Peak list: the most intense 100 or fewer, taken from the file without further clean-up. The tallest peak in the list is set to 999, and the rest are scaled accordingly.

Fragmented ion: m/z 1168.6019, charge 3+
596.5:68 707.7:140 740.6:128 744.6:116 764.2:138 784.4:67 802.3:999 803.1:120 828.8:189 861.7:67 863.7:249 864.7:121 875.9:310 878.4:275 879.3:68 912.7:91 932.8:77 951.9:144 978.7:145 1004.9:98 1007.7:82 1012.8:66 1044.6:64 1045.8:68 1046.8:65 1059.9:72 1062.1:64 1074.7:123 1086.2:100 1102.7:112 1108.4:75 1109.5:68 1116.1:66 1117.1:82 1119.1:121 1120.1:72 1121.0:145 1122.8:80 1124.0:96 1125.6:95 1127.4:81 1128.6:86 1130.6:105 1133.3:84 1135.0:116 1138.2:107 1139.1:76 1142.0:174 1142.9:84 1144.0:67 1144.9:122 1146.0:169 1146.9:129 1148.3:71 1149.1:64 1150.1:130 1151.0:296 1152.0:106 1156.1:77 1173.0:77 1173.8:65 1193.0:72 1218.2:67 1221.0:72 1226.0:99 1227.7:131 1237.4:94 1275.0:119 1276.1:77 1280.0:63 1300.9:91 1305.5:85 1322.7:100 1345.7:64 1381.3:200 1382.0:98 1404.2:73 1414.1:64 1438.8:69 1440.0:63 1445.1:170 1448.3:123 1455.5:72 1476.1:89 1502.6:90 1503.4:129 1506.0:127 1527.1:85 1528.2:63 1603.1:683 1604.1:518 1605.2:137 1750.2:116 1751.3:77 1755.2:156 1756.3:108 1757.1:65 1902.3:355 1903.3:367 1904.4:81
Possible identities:
1. QMISGLNPM[Oxidation]AIQLLEVFPPESTLDPAVYGTQK | 70%
2. QM[Oxidation]ISGLNPMAIQLLEVFPPESTLDPAVYGTQK | 20%
The doubt is over which residue is modified.
Measured neutral mass: 3502.784 Da
Identified fragments for the first candidate: 596.5 (y5) | 863.7 (y8) | 978.7 (y9) | 1193.0 (y11) | 1280.0 (y12) | 1506.0 (y14) | 1603.1 (y15) | 802.3 (y15++) | 1750.2 (y16) | 875.9 (y16++) | 744.6 (b7) | 1173.0 (b11) | 1300.9 (b12) | 1414.1 (b13) | 1527.1 (b14) | 1755.2 (b16) | 878.4 (b16++) | 1902.3 (b17) | 951.9 (b17++) | 864.7 (y8 13C) | 1173.8 (b11 13C) | 1528.2 (b14 13C) | 1604.1 (y15 13C) | 1751.3 (y16 13C) | 1756.3 (b16 13C) | 1903.3 (b17 13C)

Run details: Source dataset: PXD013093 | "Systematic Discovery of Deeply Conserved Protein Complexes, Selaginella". The sample was prepared from Selaginella moellendorffii. The sample: run type: fraction series; material: green tissue; extract: native protein extract, size exclusion chromatography; fraction: SEC fraction 23. Peptides were produced with trypsin as the protease. For these measurements the instrument was Orbitrap Fusion Lumos. Fragment m/z values are accurate only to about 0.5.